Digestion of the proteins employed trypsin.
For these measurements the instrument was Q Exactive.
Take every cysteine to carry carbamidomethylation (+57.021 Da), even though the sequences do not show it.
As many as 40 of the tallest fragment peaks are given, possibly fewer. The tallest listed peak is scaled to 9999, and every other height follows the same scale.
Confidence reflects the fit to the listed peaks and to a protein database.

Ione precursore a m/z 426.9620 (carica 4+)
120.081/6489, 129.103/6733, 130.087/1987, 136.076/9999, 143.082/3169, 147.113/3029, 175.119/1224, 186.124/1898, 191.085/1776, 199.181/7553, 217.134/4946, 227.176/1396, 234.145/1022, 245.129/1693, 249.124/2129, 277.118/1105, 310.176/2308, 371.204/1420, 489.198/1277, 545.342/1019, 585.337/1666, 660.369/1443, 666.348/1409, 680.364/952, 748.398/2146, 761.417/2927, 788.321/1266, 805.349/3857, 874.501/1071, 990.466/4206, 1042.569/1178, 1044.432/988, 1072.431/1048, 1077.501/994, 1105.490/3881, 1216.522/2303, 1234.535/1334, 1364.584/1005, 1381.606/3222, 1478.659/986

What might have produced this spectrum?
LLPFEDGKDENHYK (near certain, 99%)

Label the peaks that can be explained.
- Imm-F, 120.08
- y(1)-H2O, 129.10
- y(1)-NH3, 130.09
- Imm-Y, 136.08
- y(1), 147.11
- GK internal, 186.12
- a(2), 199.18
- PF-CO internal, 217.13
- b(2), 227.18
- PF internal, 245.13
- FE-CO internal, 249.12
- FE internal, 277.12
- y(2), 310.18
- PFED internal, 489.20
- y(6)-NH3, 788.32
- y(6), 805.35
- y(8), 990.47
- y(9), 1105.49
- y(10)-H2O, 1216.52
- y(10), 1234.54
- y(11)-NH3, 1364.58
- y(11), 1381.61
- y(12), 1478.66